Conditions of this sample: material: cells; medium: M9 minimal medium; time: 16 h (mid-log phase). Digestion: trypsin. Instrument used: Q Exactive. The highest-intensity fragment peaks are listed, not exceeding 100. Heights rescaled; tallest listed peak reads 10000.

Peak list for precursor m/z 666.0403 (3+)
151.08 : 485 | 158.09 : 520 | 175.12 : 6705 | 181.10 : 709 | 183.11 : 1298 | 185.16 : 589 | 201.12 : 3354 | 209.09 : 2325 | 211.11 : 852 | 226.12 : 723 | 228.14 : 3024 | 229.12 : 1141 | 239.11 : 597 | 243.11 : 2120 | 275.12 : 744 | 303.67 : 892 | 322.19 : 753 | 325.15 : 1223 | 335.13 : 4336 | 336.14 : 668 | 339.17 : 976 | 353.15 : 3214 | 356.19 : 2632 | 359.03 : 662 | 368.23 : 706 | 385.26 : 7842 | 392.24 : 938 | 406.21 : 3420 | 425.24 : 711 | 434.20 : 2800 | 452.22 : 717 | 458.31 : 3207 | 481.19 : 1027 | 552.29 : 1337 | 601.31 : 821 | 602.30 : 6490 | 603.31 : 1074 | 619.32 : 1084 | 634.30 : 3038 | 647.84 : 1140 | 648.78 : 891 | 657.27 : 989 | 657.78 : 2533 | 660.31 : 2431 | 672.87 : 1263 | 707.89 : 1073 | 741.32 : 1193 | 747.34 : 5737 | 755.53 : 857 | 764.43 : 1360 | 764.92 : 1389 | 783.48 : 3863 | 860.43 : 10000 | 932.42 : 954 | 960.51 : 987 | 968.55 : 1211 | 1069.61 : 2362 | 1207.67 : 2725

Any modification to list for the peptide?
No, none to report.

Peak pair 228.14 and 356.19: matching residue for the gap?
Taking the difference yields 128.05, in agreement with glutamine (Q), residue mass 128.06.

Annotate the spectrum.
175.12 y1 +R | 458.31 y4 +VIA | 783.48 y7 +PLD | 392.24 y7++ | 968.55 y9 +GQ | 1069.61 y10 +T | 707.89 y13++ +AHH | 764.43 y14++ +L | 228.14 b2 +LN | 356.19 b3 +Q | 158.09 y1-NH3 | 211.11 b2-NH3 | 339.17 b3-NH3 | 322.19 internal-LAH | 425.24 internal-PLDV | 764.92 y14++ isotope

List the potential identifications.
#1 LNQILAHHTGQPLDVIAR (confidence 99%)